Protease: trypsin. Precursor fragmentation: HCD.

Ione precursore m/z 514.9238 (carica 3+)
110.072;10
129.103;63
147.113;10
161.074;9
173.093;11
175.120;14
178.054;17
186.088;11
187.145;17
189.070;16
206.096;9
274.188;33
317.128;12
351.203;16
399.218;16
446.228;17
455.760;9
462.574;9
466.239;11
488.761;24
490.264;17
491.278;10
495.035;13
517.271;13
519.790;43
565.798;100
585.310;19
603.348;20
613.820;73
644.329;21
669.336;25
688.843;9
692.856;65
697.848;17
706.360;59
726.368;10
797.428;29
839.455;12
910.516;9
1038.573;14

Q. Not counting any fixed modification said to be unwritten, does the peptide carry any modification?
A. Yes, the peptide bears carbamidomethylation on H9.

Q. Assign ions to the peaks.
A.
175.120 → y_1
274.188 → y_2
490.264 → y_4
603.348 → y_5
797.428 → y_6
399.218 → y_6^2
910.516 → y_7
455.760 → y_7^2
491.278 → y_8^2
1038.573 → y_9
519.790 → y_9^2
585.310 → y_10^2
613.820 → y_11^2
706.360 → y_13^2
189.070 → b_2
317.128 → b_3
669.336 → y_12-NH3^2
697.848 → y_13-NH3^2
161.074 → a_2
186.088 → internal GQ
110.072 → Imm-H

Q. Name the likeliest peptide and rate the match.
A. MGQGMGAIH(cam)LSEVR [0.90]

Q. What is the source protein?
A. Lysyl oxidase homolog 3 (LOXL3, P58215), residues 362 to 375.

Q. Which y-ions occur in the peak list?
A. y1, y2, y4, y5, y6, y7, y8, y9, y10, y11 and y13.

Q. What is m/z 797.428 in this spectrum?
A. m/z: 797.428 | Ion: y_6 | Description: the last 6 residues (HLSEVR), charge 1+

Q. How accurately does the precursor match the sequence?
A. Expected m/z 514.9220; deviation +3.4 ppm.